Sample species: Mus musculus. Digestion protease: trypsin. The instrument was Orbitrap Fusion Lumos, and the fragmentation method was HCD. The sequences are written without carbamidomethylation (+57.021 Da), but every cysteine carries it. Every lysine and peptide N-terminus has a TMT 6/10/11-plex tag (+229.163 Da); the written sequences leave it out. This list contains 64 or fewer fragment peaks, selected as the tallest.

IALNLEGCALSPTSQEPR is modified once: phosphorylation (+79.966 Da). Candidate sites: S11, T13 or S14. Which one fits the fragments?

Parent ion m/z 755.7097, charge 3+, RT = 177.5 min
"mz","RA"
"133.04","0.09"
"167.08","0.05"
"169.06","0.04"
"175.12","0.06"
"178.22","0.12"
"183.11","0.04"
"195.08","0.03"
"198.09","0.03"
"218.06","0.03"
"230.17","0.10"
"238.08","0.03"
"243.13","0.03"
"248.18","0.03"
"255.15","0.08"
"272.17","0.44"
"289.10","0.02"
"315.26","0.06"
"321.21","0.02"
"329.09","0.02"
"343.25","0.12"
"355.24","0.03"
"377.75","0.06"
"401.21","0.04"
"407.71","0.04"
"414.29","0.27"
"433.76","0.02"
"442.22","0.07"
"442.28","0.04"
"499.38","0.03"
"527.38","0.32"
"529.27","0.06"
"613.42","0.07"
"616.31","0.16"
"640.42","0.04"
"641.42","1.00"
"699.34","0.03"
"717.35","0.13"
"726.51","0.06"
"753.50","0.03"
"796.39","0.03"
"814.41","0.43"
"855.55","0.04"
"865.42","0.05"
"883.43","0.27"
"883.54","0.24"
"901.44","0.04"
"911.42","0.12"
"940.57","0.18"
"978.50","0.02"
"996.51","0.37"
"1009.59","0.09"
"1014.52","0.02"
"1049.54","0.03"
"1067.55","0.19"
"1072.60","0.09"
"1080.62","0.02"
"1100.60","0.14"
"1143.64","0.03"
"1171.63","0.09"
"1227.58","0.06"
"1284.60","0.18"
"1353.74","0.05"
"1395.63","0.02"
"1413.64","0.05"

The site is S11, that is, IALNLEGCALS[+79.9663]PTSQEPR. y7^2 at 407.71, y6 at 717.35 and y7 at 814.41 can be matched with the modification on S11, but not with it on T13. Checked against y5 at 616.31, y6 at 717.35 and y7 at 814.41: S11 fits, no fit for S14.

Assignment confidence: 99%
Matched peaks:
175.12  y1
272.17  y2
401.21  y3
529.27  y4
616.31  y5
717.35  y6
814.41  y7
407.71  y7^2
343.25  b1
414.29  b2
527.38  b3
641.42  b4
883.54  b6
940.57  b7
1100.60  b8
1171.63  b9
255.15  y2-NH3
699.34  y6-H2O
796.39  y7-H2O
883.43  y8-H3PO4
442.22  y8-H3PO4^2
996.51  y9-H3PO4
1067.55  y10-H3PO4
1227.58  y11-H3PO4
1284.60  y12-H3PO4
1413.64  y13-H3PO4
1353.74  b11-H3PO4
315.26  a1
499.38  a3
613.42  a4
855.55  a6
1072.60  a8
1143.64  a9
218.06  internal GC
243.13  internal LE
289.10  internal GCA
133.04  immonium C(cam)
230.17  cleaved tag